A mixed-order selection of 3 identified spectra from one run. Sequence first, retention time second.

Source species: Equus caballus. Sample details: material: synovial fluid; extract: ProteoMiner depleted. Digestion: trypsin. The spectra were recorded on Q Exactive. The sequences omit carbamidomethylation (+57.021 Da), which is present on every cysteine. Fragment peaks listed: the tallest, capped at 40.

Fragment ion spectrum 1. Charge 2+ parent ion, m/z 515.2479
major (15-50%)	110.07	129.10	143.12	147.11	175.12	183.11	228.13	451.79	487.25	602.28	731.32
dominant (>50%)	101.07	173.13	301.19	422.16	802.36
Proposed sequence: GAVAEDGEGPK
Estimated confidence: 99%
Annotation: 147.11 [y1], 301.19 [y3], 487.25 [y5], 602.28 [y6], 731.32 [y7], 802.36 [y8], 228.13 [b3], 129.10 [y1-H2O], 101.07 [a2]
Recorded at 19.6 min

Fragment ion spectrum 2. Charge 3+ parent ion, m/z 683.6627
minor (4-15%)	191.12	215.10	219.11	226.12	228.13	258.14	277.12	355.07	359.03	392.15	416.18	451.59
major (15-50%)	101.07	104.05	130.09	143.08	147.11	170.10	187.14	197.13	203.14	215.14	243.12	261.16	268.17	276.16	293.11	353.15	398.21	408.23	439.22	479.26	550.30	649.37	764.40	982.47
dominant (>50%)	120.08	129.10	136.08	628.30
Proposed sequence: ITAFEDYVQSMDVAAFNK
Estimated confidence: 99%
Annotation: 147.11 [y1], 261.16 [y2], 408.23 [y3], 479.26 [y4], 550.30 [y5], 649.37 [y6], 764.40 [y7], 982.47 [y9], 215.14 [b2], 129.10 [y1-H2O], 130.09 [y1-NH3], 439.22 [y8-H2O 2+], 197.13 [b2-H2O], 268.17 [b3-H2O], 187.14 [a2], 143.08 [internal AA], 191.12 [internal AF-CO], 215.10 [internal DV], 219.11 [internal AF], 228.13 [internal VQ], 277.12 [internal FE], 392.15 [internal FED], 101.07 [immonium Q], 104.05 [immonium M], 120.08 [immonium F], 136.08 [immonium Y]
Recorded at 70.8 min

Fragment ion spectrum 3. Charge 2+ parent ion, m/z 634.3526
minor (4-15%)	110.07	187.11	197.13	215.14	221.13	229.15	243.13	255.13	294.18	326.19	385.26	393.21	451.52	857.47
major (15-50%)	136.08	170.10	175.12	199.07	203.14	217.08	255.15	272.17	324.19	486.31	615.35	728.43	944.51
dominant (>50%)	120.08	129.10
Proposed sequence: (pyro)-QLVSELETLPR
Estimated confidence: 99%
Annotation: 175.12 [y1], 272.17 [y2], 385.26 [y3], 486.31 [y4], 615.35 [y5], 728.43 [y6], 857.47 [y7], 944.51 [y8], 324.19 [b3], 255.15 [y2-NH3], 393.21 [b4-H2O], 197.13 [a2]
Recorded at 70.7 min